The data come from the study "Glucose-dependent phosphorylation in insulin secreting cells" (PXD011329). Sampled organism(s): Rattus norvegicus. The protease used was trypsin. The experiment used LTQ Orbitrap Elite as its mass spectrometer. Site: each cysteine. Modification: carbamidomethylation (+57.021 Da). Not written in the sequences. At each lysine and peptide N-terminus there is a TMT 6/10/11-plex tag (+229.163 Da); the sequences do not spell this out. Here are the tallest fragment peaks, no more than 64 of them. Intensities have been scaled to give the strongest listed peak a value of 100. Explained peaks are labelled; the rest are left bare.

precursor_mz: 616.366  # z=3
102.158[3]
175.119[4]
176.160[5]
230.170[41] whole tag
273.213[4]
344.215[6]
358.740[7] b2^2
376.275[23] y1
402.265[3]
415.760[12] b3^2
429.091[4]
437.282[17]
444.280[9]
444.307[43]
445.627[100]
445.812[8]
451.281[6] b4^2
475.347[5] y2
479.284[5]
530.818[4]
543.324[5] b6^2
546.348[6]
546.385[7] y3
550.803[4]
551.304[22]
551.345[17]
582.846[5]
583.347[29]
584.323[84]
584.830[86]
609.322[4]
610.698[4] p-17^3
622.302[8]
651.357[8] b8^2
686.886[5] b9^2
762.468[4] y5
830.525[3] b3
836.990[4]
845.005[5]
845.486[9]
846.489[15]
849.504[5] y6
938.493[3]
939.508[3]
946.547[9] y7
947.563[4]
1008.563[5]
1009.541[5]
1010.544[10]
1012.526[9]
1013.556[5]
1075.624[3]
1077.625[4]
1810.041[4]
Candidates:
* KENAPSSEAVK, 90%
Molecular formula: C72[13C]12H142N17[15N]3O25; Intensity explained: 20%; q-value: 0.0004; From protein: Crystallin beta-gamma domain containing 3 (Crybg3, M0RDY6); Residues: 62-72; Neutral mass: 1846.076 Da; Order not fixed by the main ion series: K1-E2, S7-E8